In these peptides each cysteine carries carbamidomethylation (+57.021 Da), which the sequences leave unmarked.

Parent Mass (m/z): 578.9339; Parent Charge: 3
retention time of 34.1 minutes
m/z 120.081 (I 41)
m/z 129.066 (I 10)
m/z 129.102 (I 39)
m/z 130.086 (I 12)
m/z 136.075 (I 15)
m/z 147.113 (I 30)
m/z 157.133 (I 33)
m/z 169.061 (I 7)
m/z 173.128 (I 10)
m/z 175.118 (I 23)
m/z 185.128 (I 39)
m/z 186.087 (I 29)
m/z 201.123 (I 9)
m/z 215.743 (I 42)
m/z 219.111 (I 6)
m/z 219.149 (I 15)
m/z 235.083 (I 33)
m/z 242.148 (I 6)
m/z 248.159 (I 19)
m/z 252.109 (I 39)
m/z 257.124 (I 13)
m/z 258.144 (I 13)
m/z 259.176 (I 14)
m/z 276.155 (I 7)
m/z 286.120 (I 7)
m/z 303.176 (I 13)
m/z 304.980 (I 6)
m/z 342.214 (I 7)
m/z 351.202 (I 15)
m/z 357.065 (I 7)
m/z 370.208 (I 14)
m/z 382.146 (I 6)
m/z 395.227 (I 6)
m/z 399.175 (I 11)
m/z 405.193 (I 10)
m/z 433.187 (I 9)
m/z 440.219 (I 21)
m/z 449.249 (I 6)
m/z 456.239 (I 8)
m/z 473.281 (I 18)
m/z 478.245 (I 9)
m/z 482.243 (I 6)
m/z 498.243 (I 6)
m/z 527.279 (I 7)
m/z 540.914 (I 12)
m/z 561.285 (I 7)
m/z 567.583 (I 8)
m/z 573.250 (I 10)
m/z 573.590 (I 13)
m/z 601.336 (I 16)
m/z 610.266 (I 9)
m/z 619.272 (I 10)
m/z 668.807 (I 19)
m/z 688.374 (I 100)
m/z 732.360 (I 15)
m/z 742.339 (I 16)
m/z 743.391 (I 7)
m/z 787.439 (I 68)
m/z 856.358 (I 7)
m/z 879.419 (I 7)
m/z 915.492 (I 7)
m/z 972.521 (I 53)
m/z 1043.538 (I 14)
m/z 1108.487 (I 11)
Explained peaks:
y1 147.113
y2 276.155
y3 405.193
y4 561.285
y6 732.360
y7 879.419
y7++ 440.219
y10 1108.487
y11++ 619.272
y12++ 668.807
y13++ 742.339
y14+++ 540.914
b2 252.109
b3 399.175
b4 498.243
b8 856.358
y1-H2O 129.102
y1-NH3 130.086
y2-H2O 258.144
b2-NH3 235.083
b3-NH3 382.146
b5-NH3 610.266
parent-NH3+++ 573.250
imm(F) 120.081
parent-NH3+++ M+1 573.590
Putative IDs:
1. NHFVEGGDFGNREEK (prob. 99%)
Elemental formula: C74H107N23O26; Calculated monoisotopic mass: 1733.7758 Da; Cleavages seen: 11 of 14; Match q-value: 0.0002; Measured neutral mass: 1733.780 Da

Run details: Proteolysis: trypsin. Recorded with HCD fragmentation (instrument: Q Exactive HF-X).